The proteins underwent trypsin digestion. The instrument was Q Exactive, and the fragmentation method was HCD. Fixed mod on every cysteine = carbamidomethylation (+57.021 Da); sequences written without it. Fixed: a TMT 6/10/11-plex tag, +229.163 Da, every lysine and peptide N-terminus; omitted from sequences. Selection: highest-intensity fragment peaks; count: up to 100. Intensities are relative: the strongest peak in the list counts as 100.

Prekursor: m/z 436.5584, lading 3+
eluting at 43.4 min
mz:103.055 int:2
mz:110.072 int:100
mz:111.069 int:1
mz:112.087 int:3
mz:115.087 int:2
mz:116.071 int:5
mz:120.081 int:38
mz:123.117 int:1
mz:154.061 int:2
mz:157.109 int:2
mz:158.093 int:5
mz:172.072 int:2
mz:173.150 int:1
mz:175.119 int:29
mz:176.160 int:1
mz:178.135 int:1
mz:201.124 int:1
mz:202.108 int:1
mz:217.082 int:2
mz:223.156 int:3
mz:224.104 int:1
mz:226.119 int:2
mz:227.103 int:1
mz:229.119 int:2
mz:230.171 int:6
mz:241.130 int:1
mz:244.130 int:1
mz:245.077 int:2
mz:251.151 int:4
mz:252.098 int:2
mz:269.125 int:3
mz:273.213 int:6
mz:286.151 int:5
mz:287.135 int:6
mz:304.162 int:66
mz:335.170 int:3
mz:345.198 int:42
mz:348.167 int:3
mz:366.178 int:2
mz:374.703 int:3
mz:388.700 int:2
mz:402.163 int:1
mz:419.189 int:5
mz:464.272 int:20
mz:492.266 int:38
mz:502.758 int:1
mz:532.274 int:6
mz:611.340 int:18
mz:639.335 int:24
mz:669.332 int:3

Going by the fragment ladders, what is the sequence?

Charge 3+ and m/z 436.5584 put the neutral mass of the precursor at 1306.653 Da.

We read the y series from the C-terminus, starting from water plus a proton (19.018):
y1 175.119: +156.101 = R
y2 304.162: +129.043 = E
y3 419.189: +115.027 = D
y4 532.274: +113.085 = L/I
y5 669.332: +137.058 = H
How far from the last y ion to MH+? 638.33 = a stretch that the mass alone does not identify

In the b series, reading runs from the N-terminus and begins at a proton (1.007):
b1 345.198: +344.191 = D with the terminal +229.16
b2 492.266: +147.068 = F
b3 639.335: +147.069 = F

It matches DFFHLDER, which is 1306.651 Da by calculation. These steps cannot tell L from I.

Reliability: 0.99
Identified fragments: [(175.119, "y1"), (304.162, "y2"), (419.189, "y3"), (532.274, "y4"), (669.332, "y5"), (335.170, "y5^2"), (345.198, "b1"), (492.266, "b2"), (639.335, "b3"), (388.700, "b4^2"), (502.758, "b6^2"), (157.109, "y1-H2O"), (158.093, "y1-NH3"), (286.151, "y2-H2O"), (287.135, "y2-NH3"), (402.163, "y3-NH3"), (464.272, "a2"), (611.340, "a3"), (201.124, "int LD-CO"), (217.082, "int DE-CO"), (223.156, "int HL-CO"), (229.119, "int LD"), (245.077, "int DE"), (251.151, "int HL"), (366.178, "int HLD"), (110.072, "H immonium"), (112.087, "R-NH3 immonium"), (120.081, "F immonium"), (230.171, "intact tag")]